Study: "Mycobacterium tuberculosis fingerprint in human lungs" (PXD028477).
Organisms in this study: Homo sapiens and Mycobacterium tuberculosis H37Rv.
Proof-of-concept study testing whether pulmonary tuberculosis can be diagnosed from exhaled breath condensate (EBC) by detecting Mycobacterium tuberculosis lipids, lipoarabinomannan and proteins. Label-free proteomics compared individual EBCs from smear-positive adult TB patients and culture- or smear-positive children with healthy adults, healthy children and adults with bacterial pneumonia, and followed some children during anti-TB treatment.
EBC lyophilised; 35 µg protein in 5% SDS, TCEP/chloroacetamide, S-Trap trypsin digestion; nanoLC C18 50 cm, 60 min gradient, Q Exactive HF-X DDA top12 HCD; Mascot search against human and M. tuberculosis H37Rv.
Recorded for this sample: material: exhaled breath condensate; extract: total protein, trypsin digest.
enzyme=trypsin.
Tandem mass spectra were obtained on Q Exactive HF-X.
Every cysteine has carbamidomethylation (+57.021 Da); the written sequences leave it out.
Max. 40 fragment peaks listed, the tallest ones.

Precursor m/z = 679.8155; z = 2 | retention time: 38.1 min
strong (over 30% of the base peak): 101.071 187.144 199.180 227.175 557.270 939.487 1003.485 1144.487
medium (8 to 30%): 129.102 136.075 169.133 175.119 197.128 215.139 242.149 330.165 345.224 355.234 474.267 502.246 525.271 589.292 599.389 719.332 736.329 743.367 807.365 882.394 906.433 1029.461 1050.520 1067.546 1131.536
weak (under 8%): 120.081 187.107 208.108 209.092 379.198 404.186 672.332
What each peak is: 175.119 y1 +R, 719.332 y6, 882.394 y7 +Y, 1029.461 y8 +F, 1144.487 y9 +D, 215.139 b2 +TI, 330.165 b3 +D, 197.128 b2-H2O, 736.329 b6-H2O, 187.144 a2, 120.081 imm(F), 136.075 imm(Y)
Possible sequences:
1. TIDFYNSEVDR	near certain
Modified residues: none
Molecular formula: C59H87N15O22
Error: +1.1 ppm
Explained intensity: 23%
Backbone bonds with an ion: 5 of 10
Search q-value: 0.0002
Neutral mass: 1357.616 Da
Order not shown by the fragments: T1-I2, N6-D10
Likely co-fragmented peptide: LIQPVAM(+15.99)DEGLR [z=2] - 227.175 b2, 345.224 y3, 355.234 b3, 474.267 y4, 589.292 y5, 807.365 y7, 906.433 y8, 1003.485 y9